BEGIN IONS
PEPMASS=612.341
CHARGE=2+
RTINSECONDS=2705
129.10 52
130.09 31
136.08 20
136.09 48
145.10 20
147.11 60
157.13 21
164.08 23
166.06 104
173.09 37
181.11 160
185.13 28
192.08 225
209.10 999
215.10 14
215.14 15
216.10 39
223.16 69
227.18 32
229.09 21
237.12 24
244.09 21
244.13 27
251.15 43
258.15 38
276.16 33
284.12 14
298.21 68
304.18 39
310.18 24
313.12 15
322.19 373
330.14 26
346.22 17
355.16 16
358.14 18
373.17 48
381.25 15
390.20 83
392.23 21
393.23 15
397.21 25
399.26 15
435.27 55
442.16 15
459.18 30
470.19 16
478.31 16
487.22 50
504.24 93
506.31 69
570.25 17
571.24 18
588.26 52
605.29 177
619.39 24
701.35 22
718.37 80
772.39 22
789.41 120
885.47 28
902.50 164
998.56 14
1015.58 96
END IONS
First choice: AHILAITNNEK (99%)
Protein: Pyruvate kinase (pyk, D5RFQ4)
Location: 396-406
Protein's organism: Fusobacterium nucleatum
Observed mass: 1222.667 Da
Explained peaks:
129.10 y1-H2O
130.09 y1-NH3
147.11 y1
157.13 internal LA-CO
181.11 a2
185.13 internal LA
209.10 b2
215.14 internal IT
216.10 internal TN
223.16 internal HI-CO
227.18 internal IL
229.09 internal NN
244.09 internal NE
251.15 internal HI
258.15 y2-H2O
276.16 y2
298.21 internal ILA
304.18 b3-H2O
322.19 b3
330.14 internal TNN
358.14 internal NNE
373.17 y3-NH3
390.20 y3
399.26 internal LAIT
435.27 b4
459.18 internal TNNE
478.31 a5
487.22 y4-NH3
504.24 y4
506.31 b5
588.26 y5-NH3
605.29 y5
619.39 b6
701.35 y6-NH3
718.37 y6
772.39 y7-NH3
789.41 y7
885.47 y8-NH3
902.50 y8
998.56 y9-NH3
1015.58 y9

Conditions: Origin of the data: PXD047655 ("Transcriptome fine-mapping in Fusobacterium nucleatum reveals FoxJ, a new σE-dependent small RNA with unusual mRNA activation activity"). The sample material stems from Fusobacterium nucleatum subsp. nucleatum ATCC 23726. Recorded for this sample: strain: ATCC 23726; material: cells; genome: NZ_CP028109.1. The proteins were cleaved with trypsin. The measurements used Orbitrap Fusion as the mass spectrometer and HCD for fragmentation.